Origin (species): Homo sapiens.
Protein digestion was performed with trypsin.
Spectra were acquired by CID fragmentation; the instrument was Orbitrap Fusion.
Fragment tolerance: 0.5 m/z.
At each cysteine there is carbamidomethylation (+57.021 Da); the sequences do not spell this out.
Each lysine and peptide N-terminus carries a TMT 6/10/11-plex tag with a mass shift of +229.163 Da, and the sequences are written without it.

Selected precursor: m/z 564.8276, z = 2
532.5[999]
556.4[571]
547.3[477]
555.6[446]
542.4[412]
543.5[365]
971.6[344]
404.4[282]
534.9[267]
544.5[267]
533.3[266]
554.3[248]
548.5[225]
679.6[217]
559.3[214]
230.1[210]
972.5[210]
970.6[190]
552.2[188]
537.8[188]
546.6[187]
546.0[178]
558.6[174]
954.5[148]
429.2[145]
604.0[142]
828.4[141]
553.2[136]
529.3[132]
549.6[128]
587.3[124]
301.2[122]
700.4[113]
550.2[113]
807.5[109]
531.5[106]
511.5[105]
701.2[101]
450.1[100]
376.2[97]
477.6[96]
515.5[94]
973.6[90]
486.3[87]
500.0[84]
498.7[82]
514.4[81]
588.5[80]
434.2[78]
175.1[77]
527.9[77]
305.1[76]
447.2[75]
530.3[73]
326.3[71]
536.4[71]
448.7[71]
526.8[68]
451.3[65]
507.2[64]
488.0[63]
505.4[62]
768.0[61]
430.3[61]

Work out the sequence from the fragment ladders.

From precursor m/z 564.8276 and charge 2+, the neutral mass comes to 1127.641 Da.

y ladder (C-terminus first), start = water + proton (19.018):
y1 175.1: +156.1 = R
y3 450.1: +275.0 = perhaps C(+57.02) + D, or F + Q, or M(+15.99) + Q (order unknown)
y4 587.3: +137.2 = H
y5 700.4: +113.1 = L/I
y6 828.4: +128.0 = Q
MH+ - last y ion: 300.2 = A with the terminal +229.16

b ions read from the N-terminal end; the starting point is a proton (1.007):
b1 301.2: +300.2 = A with the terminal +229.16
b2 429.2: +128.0 = Q
b3 542.4: +113.2 = L/I
b4 679.6: +137.2 = H
b5 807.5: +127.9 = Q
b6 954.5: +147.0 = F
Step from the final b ion to the whole peptide (MH+ - H2O): 156.1 = R

With a calculated mass of 1127.640 Da, AQIHQFR is the matched peptide. The ladders do not distinguish L from I.

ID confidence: confident, 99%
Assigned peaks:
y1	175.1
y3	450.1
y4	587.3
y5	700.4
y6	828.4
b1	301.2
b2	429.2
b3	542.4
b4	679.6
b5	807.5
b6	954.5
y2-NH3	305.1
a3	514.4
parent-H2O 2+	555.6